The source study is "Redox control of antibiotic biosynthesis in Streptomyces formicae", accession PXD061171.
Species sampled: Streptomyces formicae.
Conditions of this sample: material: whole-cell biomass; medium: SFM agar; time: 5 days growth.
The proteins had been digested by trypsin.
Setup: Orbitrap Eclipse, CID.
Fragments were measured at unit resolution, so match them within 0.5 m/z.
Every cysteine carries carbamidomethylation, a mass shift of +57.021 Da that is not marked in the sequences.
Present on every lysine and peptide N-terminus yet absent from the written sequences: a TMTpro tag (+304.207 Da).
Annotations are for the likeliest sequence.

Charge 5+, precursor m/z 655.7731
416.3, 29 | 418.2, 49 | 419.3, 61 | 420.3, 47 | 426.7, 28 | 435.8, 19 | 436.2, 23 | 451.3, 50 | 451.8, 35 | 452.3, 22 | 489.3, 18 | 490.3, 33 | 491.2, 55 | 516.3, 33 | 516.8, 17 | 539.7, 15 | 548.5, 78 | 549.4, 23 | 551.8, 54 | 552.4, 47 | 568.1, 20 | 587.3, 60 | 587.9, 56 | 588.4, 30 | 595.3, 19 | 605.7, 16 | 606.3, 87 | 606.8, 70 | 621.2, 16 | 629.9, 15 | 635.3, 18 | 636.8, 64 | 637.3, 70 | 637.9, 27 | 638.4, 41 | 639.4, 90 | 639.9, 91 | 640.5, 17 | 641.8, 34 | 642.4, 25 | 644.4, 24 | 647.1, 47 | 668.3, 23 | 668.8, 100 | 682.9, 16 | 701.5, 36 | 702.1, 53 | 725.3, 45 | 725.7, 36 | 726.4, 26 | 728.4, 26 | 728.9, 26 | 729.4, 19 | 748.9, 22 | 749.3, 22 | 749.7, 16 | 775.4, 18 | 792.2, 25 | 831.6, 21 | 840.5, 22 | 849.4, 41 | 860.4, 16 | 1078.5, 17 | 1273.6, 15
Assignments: 451.3 [y1], 548.5 [y2], 668.8 [y13+++], 725.3 [y15+++], 792.2 [y17+++], 831.6 [b5], 549.4 [y2 iso1]
Best match: VAEQVAEAAVPEVEAEAPAEKPK
ID confidence: 99%
Lower-ranked matches: -
Modified residues: only the fixed ones | Molecular formula: C127[13C]21H243N29[15N]6O46 | Error: +0.4 ppm | Share of listed intensity explained: 15% | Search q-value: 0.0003 | Protein's organism: Streptomyces formicae | Neutral mass: 3273.829 Da | Residues whose order the peaks leave open: V1-V5, E7-A8, A9-V10, P11-K21